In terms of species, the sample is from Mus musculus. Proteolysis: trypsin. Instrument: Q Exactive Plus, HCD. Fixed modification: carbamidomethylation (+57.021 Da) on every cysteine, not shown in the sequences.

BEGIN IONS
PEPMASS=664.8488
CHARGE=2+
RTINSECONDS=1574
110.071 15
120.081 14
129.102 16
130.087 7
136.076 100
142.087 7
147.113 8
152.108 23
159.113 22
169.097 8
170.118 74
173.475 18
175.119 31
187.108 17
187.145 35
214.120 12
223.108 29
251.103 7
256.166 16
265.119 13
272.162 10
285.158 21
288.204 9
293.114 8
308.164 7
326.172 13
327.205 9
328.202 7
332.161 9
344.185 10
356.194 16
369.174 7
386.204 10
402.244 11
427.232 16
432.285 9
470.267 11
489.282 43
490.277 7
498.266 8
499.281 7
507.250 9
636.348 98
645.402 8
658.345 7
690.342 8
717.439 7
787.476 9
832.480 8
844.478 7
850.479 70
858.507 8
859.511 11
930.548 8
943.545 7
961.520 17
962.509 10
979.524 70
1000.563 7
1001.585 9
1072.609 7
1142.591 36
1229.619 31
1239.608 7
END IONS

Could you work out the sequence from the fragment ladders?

With m/z 664.8488 and charge 2+, the precursor has a neutral mass of 1327.683 Da.

Beginning at water plus a proton (19.018), read the y ions from the C-terminus:
y1 175.119: +156.101 = R
y2 288.204: +113.085 = L/I
y3 402.244: +114.040 = N
y4 489.282: +87.038 = S
y5 636.348: +147.066 = F
y? 850.479: +214.131 = a gap, perhaps L/I + T
y? 979.524: +129.045 = E
y? 1142.591: +163.067 = Y
y? 1229.619: +87.028 = S
Spacing between the final y ion and MH+: 99.07 = V

Together the steps give VSYE[214.131]FSNLR, with each open stretch written as its mass. L = Leu or Ile.

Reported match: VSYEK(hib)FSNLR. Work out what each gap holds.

Gap 214.131 -> K(hib) (214.132)
Calculated mass 1327.677 Da; observed 1327.683 Da.

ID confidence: fairly high
Assigned peaks: imm F (120.081), imm Y (136.076), a2 (159.113), b2-H2O (169.097), y1 (175.119), b2 (187.108), internal-SY-CO (223.108), internal-SY (251.103), internal-YE-CO (265.119), y2 (288.204), internal-YE (293.114), internal-EK(hib)-H2O (326.172), b3-H2O (332.161), internal-EK(hib) (344.185), y3 (402.244), y4 (489.282), internal-YEK(hib) (507.250), y5 (636.348), y6 (850.479), y7-H2O (961.520), y7 (979.524), y8 (1142.591), y9 (1229.619)